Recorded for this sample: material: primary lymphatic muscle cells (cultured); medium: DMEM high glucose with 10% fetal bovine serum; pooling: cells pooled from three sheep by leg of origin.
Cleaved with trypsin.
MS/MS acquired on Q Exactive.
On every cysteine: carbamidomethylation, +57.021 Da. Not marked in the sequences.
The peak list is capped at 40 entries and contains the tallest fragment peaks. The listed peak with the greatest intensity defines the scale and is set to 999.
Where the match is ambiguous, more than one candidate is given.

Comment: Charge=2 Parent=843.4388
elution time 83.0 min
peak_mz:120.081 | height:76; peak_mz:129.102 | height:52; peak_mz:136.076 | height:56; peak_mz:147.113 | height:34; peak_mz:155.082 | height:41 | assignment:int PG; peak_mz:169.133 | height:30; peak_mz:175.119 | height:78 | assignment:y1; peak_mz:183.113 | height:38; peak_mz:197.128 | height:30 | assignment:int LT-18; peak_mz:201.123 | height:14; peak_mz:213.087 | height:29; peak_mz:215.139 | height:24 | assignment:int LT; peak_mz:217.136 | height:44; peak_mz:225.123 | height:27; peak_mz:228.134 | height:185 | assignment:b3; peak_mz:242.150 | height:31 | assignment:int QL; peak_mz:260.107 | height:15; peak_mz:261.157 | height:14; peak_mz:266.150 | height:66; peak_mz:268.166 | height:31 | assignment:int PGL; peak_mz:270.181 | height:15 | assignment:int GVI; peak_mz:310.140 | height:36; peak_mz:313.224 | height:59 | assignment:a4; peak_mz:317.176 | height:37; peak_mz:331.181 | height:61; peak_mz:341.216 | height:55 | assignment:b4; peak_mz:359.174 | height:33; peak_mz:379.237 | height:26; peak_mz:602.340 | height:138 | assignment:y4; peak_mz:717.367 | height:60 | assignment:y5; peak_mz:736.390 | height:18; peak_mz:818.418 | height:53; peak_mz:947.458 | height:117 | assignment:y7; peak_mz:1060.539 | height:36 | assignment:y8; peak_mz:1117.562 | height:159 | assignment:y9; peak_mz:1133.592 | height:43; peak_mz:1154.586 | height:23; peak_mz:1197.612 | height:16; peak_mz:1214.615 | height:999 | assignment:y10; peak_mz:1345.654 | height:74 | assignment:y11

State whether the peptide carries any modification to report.
No reportable modification.

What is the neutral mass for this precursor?
1684.863 Da, calculated as (m/z − 1.00728) × 2.

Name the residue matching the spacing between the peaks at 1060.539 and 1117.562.
With a residue mass of 57.021, glycine (G) matches the gap of 57.023.

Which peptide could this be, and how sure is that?
1. AGVIMPGLTEDQLWR: 98%